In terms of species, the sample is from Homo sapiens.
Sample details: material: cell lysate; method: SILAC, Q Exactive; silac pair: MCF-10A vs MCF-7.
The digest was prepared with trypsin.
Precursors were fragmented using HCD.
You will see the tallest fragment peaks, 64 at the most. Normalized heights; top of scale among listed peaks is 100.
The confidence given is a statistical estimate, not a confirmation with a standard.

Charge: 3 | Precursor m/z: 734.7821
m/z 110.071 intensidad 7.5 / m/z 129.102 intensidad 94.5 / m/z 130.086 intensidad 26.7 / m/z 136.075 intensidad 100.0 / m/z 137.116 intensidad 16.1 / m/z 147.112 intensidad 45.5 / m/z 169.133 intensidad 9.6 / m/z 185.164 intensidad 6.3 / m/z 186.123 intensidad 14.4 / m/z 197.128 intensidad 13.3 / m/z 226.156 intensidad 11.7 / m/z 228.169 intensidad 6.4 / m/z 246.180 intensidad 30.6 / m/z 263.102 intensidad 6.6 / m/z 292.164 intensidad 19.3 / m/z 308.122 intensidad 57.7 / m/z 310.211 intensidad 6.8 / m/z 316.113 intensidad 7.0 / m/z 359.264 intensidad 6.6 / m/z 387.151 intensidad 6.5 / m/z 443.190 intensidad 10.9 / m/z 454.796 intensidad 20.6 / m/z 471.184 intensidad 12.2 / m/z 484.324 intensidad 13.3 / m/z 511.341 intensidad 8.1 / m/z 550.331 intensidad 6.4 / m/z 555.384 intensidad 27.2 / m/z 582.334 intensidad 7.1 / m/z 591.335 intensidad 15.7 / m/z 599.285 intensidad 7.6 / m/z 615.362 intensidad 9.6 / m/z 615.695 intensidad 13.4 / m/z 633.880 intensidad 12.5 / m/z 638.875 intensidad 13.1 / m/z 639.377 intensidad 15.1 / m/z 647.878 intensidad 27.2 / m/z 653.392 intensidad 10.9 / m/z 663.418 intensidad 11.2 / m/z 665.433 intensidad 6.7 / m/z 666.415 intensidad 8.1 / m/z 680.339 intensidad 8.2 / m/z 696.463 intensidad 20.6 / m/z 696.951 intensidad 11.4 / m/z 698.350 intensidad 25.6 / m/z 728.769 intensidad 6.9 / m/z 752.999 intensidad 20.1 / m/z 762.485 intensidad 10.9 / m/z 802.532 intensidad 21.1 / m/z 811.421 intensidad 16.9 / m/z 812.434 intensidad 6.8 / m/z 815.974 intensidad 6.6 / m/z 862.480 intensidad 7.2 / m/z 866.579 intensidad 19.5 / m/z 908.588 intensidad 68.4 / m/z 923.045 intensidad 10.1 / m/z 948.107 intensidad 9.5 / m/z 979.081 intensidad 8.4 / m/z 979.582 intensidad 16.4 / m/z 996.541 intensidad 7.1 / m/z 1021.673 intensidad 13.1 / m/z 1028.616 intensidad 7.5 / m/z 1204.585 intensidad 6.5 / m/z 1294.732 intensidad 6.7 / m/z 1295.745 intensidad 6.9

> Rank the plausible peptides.
1) SGYYKVLGKGKLPKQPVIVK - near certain

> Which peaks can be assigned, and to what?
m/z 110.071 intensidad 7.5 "unknown" / m/z 129.102 intensidad 94.5 "y1-H2O" / m/z 130.086 intensidad 26.7 "y1-NH3" / m/z 136.075 intensidad 100.0 "Imm-Y" / m/z 137.116 intensidad 16.1 "unknown" / m/z 147.112 intensidad 45.5 "y1" / m/z 169.133 intensidad 9.6 "internal PV-CO" / m/z 185.164 intensidad 6.3 "unknown" / m/z 186.123 intensidad 14.4 "internal GK" / m/z 197.128 intensidad 13.3 "internal PV" / m/z 226.156 intensidad 11.7 "internal PK" / m/z 228.169 intensidad 6.4 "y2-H2O" / m/z 246.180 intensidad 30.6 "y2" / m/z 263.102 intensidad 6.6 "unknown" / m/z 292.164 intensidad 19.3 "internal YK" / m/z 308.122 intensidad 57.7 "b3" / m/z 310.211 intensidad 6.8 "internal PVI" / m/z 316.113 intensidad 7.0 "unknown" / m/z 359.264 intensidad 6.6 "y3" / m/z 387.151 intensidad 6.5 "unknown" / m/z 443.190 intensidad 10.9 "a4" / m/z 454.796 intensidad 20.6 "y8^2" / m/z 471.184 intensidad 12.2 "b4" / m/z 484.324 intensidad 13.3 "unknown" / m/z 511.341 intensidad 8.1 "y9^2" / m/z 550.331 intensidad 6.4 "internal PKQPV" / m/z 555.384 intensidad 27.2 "y5" / m/z 582.334 intensidad 7.1 "b11-H2O^2" / m/z 591.335 intensidad 15.7 "b11^2" / m/z 599.285 intensidad 7.6 "b5" / m/z 615.362 intensidad 9.6 "unknown" / m/z 615.695 intensidad 13.4 "unknown" / m/z 633.880 intensidad 12.5 "unknown" / m/z 638.875 intensidad 13.1 "b12-H2O^2" / m/z 639.377 intensidad 15.1 "b12-H2O^2+i" / m/z 647.878 intensidad 27.2 "b12^2" / m/z 653.392 intensidad 10.9 "unknown" / m/z 663.418 intensidad 11.2 "internal PKQPVI" / m/z 665.433 intensidad 6.7 "unknown" / m/z 666.415 intensidad 8.1 "y6-NH3" / m/z 680.339 intensidad 8.2 "b6-H2O" / m/z 696.463 intensidad 20.6 "y13^2" / m/z 696.951 intensidad 11.4 "unknown" / m/z 698.350 intensidad 25.6 "b6" / m/z 728.769 intensidad 6.9 "precursor-H2O^3" / m/z 752.999 intensidad 20.1 "y14^2" / m/z 762.485 intensidad 10.9 "unknown" / m/z 802.532 intensidad 21.1 "y15^2" / m/z 811.421 intensidad 16.9 "unknown" / m/z 812.434 intensidad 6.8 "unknown" / m/z 815.974 intensidad 6.6 "b15-NH3^2" / m/z 862.480 intensidad 7.2 "unknown" / m/z 866.579 intensidad 19.5 "y16^2" / m/z 908.588 intensidad 68.4 "y8" / m/z 923.045 intensidad 10.1 "unknown" / m/z 948.107 intensidad 9.5 "y17^2" / m/z 979.081 intensidad 8.4 "b18^2" / m/z 979.582 intensidad 16.4 "b18^2+i" / m/z 996.541 intensidad 7.1 "b9" / m/z 1021.673 intensidad 13.1 "y9" / m/z 1028.616 intensidad 7.5 "b19^2" / m/z 1204.585 intensidad 6.5 "unknown" / m/z 1294.732 intensidad 6.7 "unknown" / m/z 1295.745 intensidad 6.9 "unknown"

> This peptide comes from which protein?
Large ribosomal subunit protein uL15 (RPL27A, P46776), residues 106 to 125.

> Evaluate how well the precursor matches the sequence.
Expected m/z 734.7839; deviation -2.5 ppm.

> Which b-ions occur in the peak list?
b3, b4, b5, b6, b9, b11, b12, b18 and b19.

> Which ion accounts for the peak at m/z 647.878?
Peak m/z 647.878 -> b12^2: the first 12 residues (SGYYKVLGKGKL), charge 2+.